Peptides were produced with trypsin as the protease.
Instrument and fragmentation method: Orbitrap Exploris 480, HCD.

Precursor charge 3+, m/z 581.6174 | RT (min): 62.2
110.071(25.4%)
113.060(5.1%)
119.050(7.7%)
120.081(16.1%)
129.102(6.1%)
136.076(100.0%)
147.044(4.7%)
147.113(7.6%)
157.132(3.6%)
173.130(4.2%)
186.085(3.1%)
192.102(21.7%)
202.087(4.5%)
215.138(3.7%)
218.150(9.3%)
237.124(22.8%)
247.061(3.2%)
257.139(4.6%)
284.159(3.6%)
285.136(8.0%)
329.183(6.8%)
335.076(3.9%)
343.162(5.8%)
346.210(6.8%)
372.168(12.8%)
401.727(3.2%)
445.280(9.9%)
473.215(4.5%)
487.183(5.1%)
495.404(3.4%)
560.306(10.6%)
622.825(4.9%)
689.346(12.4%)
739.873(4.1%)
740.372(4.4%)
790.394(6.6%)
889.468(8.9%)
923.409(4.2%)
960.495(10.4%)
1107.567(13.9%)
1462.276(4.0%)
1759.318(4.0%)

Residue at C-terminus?
Lysine, written K.

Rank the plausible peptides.
YTSFHFASLEDVQAK
Estimated confidence: 0.99

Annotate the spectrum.
147.113: y_1
218.150: y_2
346.210: y_3
445.280: y_4
560.306: y_5
689.346: y_6
401.727: y_7++
889.468: y_8
960.495: y_9
1107.567: y_10
622.825: y_11++
739.873: y_13++
790.394: y_14++
129.102: y_1-H2O
329.183: y_3-NH3
923.409: b_8-H2O
237.124: a_2
257.139: int FH-CO
285.136: int FH
343.162: int DVQ
372.168: int SFH
473.215: int TSFH
110.071: imm H
120.081: imm F
136.076: imm Y
740.372: y_13++ 13C

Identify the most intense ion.
The peak at m/z 136.076 is the ion imm Y, which here means the immonium ion of tyrosine.